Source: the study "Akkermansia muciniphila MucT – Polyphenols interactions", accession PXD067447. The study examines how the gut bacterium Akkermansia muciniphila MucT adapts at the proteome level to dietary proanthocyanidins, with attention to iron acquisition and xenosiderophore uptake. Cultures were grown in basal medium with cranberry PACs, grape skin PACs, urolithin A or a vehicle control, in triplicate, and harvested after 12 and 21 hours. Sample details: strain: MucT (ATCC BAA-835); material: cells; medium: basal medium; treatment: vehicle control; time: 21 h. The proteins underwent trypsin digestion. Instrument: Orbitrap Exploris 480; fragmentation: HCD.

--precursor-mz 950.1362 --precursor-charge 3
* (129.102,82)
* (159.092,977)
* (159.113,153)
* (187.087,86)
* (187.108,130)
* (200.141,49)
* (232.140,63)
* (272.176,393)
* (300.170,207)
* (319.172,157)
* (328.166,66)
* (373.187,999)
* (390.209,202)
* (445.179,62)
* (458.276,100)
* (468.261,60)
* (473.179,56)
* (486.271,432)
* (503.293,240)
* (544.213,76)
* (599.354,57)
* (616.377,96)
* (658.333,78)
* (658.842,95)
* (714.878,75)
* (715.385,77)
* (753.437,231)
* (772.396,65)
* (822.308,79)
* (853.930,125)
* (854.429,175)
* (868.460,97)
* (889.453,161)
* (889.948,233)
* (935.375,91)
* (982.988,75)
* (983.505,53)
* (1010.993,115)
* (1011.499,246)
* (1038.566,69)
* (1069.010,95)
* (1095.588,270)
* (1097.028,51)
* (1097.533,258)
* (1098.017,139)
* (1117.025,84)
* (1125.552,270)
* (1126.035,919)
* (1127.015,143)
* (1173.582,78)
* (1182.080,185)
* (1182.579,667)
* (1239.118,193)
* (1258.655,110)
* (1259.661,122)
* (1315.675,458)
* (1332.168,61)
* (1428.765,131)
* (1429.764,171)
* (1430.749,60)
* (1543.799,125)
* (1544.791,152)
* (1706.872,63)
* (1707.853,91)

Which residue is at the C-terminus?
Arginine, i.e. R.

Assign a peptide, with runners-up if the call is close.
1. SVWILGGDGWAYDIGYGGLDHILASGR - 90%

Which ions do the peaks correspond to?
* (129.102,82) none
* (159.092,977) immonium W
* (159.113,153) a(2)
* (187.087,86) none
* (187.108,130) b(2)
* (200.141,49) none
* (232.140,63) y(2)
* (272.176,393) int WI-CO
* (300.170,207) int WI
* (319.172,157) y(3)
* (328.166,66) none
* (373.187,999) b(3)
* (390.209,202) y(4)
* (445.179,62) none
* (458.276,100) a(4)
* (468.261,60) b(4)-H2O
* (473.179,56) none
* (486.271,432) b(4)
* (503.293,240) y(5)
* (544.213,76) none
* (599.354,57) b(5)
* (616.377,96) y(6)
* (658.333,78) y(13)(2+)
* (658.842,95) none
* (714.878,75) y(14)(2+)
* (715.385,77) y(14)(2+) M+1
* (753.437,231) y(7)
* (772.396,65) y(15)(2+)
* (822.308,79) none
* (853.930,125) y(16)(2+)
* (854.429,175) y(16)(2+) M+1
* (868.460,97) y(8)
* (889.453,161) y(17)(2+)
* (889.948,233) y(17)(2+) M+1
* (935.375,91) none
* (982.988,75) none
* (983.505,53) none
* (1010.993,115) y(19)(2+)
* (1011.499,246) y(19)(2+) M+1
* (1038.566,69) y(10)
* (1069.010,95) none
* (1095.588,270) y(11)
* (1097.028,51) y(21)(2+)
* (1097.533,258) none
* (1098.017,139) none
* (1117.025,84) b(21)(2+)
* (1125.552,270) y(22)(2+)
* (1126.035,919) none
* (1127.015,143) none
* (1173.582,78) b(22)(2+)
* (1182.080,185) y(23)(2+)
* (1182.579,667) none
* (1239.118,193) none
* (1258.655,110) y(12)
* (1259.661,122) y(12) M+1
* (1315.675,458) y(13)
* (1332.168,61) none
* (1428.765,131) y(14)
* (1429.764,171) y(14) M+1
* (1430.749,60) none
* (1543.799,125) y(15)
* (1544.791,152) y(15) M+1
* (1706.872,63) y(16)
* (1707.853,91) none

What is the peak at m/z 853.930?
m/z 853.930 is y(16)(2+): the last 16 residues (YDIGYGGLDHILASGR), charge 2+.